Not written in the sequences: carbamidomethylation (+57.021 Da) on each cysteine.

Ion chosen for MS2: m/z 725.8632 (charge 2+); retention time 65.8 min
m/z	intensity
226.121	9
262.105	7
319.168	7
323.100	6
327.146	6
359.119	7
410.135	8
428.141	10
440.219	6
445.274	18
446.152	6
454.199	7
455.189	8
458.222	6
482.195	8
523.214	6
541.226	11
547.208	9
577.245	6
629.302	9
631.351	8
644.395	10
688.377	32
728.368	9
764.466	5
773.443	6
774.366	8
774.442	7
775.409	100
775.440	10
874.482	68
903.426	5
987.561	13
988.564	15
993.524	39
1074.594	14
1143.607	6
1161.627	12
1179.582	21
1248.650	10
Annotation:
262.11,a3
359.12,b4-H2O
445.27,y4
446.15,b5-H2O
577.25,b6
631.35,y5
688.38,y6
775.41,y7
874.48,y8
987.56,y9
988.56,y9 iso1
1074.59,y10
1143.61,y11-H2O
1161.63,y11
1248.65,y12
Best match: DSSSSLVSGWGQLK (prob. 99%)
Modified residues: none; Formula: C62H99N17O23; Monoisotopic mass: 1449.7100 Da; Share of listed intensity explained: 58%; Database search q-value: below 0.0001; Protein: Coagulation factor IX (f9b, A0A8C9X3N9); Position in protein: 409-422; Order taken from the database: D1-S2, G11-K14
Likely co-fragmented peptide: GTIDAGYEIAEIAK (2+), giving b5 458.22, y6 644.40, y7 773.44, y9 993.52, y11 1179.58

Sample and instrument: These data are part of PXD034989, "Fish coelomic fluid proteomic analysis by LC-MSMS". Cleaved with trypsin. Mass spectrometer used: timsTOF Pro.